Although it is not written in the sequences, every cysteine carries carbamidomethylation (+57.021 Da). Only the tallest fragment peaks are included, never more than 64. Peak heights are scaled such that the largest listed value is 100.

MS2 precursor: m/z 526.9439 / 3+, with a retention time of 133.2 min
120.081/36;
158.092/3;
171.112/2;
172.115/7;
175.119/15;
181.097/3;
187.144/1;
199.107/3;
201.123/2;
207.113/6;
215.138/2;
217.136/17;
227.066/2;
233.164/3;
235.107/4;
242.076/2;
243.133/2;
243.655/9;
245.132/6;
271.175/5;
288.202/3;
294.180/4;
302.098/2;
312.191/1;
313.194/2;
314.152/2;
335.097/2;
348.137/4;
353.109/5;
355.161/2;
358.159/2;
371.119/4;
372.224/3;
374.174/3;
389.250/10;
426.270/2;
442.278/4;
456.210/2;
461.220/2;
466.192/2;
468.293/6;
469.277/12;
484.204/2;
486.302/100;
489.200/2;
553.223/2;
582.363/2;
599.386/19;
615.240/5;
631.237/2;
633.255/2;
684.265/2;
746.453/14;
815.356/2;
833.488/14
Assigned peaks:
y1 175.119
y2 288.202
y3 389.250
y4 486.302
y4++ 243.655
y5 599.386
b2 243.133
b3 358.159
y1-NH3 158.092
y2-NH3 271.175
y3-NH3 372.224
y4-H2O 468.293
y4-NH3 469.277
y5-NH3 582.363
a2 215.138
internal PT-CO 171.112
internal PT-H2O 181.097
internal PT 199.107
internal LPT-H2O 294.180
internal LPT 312.191
Leading candidate: IEDHLENELPTIR [weak, 50%] or IEDHLENELTPIR [very weak, 25%] or something unlisted [very weak, 25%]

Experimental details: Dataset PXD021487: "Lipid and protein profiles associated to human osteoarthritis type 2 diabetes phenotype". Material from Homo sapiens was analysed. Human articular cartilage from osteoarthritis patients with or without type 2 diabetes was profiled to find protein (and lipid) differences linked to the metabolic osteoarthritis/diabetes phenotype. The proteomic part uses label-free shotgun LC-MS/MS of cartilage digests. Cartilage proteins digested with trypsin; peptides trapped and separated on a PepMap C18 nano column (180 min acetonitrile gradient), Q Exactive positive mode DDA top-10; label-free quantification in Proteome Discoverer 2.2. Experimental condition: material: cartilage tissue; clinical group: osteoarthritis; extract: tryptic peptide digest. Proteins were proteolysed with trypsin. Spectra were recorded on Q Exactive using HCD fragmentation.